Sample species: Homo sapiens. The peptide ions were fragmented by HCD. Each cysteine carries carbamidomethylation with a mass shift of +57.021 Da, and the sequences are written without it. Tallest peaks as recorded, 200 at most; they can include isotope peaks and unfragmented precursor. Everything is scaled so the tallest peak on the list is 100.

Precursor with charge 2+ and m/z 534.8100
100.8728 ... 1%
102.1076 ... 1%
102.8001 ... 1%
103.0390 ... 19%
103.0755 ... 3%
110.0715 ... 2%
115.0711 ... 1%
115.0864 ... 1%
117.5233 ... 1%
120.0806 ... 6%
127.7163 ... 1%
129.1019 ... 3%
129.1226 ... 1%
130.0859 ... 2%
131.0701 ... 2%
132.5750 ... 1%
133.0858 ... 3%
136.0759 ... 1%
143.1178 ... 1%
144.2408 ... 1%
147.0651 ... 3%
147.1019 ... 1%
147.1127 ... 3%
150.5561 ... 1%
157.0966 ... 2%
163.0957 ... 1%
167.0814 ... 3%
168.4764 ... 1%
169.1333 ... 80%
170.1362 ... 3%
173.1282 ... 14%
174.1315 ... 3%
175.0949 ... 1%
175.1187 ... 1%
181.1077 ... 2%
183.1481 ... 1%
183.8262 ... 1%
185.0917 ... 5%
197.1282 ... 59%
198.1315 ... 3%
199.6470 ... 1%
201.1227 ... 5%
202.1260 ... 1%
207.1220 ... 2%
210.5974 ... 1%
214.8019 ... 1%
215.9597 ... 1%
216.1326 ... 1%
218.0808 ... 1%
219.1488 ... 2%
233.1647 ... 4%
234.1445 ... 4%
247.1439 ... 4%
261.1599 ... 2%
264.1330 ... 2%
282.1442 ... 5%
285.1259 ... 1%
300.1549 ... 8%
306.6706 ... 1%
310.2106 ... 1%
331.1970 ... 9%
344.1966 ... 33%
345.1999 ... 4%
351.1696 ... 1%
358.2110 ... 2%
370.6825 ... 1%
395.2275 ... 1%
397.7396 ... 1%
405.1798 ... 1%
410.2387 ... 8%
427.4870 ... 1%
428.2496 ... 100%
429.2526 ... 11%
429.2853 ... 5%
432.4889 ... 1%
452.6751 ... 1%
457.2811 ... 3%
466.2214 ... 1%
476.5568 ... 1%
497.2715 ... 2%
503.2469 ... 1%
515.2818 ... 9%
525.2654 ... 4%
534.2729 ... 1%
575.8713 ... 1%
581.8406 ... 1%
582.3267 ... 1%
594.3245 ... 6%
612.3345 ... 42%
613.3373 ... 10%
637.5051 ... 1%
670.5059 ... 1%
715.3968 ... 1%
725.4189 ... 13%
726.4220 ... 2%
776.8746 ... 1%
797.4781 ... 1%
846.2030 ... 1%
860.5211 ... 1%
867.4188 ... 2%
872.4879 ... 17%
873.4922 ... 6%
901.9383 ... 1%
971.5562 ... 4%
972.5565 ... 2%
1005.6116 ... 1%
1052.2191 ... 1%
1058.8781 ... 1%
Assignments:
147.1127 → y1
234.1445 → y2
331.1970 → y3
428.2496 → y4
515.2818 → y5
612.3345 → y6
306.6706 → y6++
725.4189 → y7
872.4879 → y8
971.5562 → y9
197.1282 → b2
344.1966 → b3
457.2811 → b4
129.1019 → y1-H2O
130.0859 → y1-NH3
216.1326 → y2-H2O
410.2387 → y4-H2O
497.2715 → y5-H2O
594.3245 → y6-H2O
169.1333 → a2
429.2853 → a4
157.0966 → internal PS-CO
167.0814 → internal PS-H2O
185.0917 → internal PS
219.1488 → internal VF-CO
233.1647 → internal FL-CO
247.1439 → internal VF
261.1599 → internal FL
264.1330 → internal PSP-H2O
282.1442 → internal PSP
358.2110 → internal FLP
395.2275 → internal LPSP
120.0806 → immonium F
170.1362 → a2 iso1
198.1315 → b2 iso1
345.1999 → b3 iso1
429.2526 → y4 iso1
613.3373 → y6 iso1
726.4220 → y7 iso1
873.4922 → y8 iso1
972.5565 → y9 iso1
Best match: PVFLPSPPSK - high, 99%
Formula: C52H81N11O13 | Monoisotopic mass: 1067.6015 Da | Mass error: +3.7 ppm | Bond coverage: 9 of 9 | Protein match: Titin (TTN, Q8WZ42) | Residues the ladder does not order: none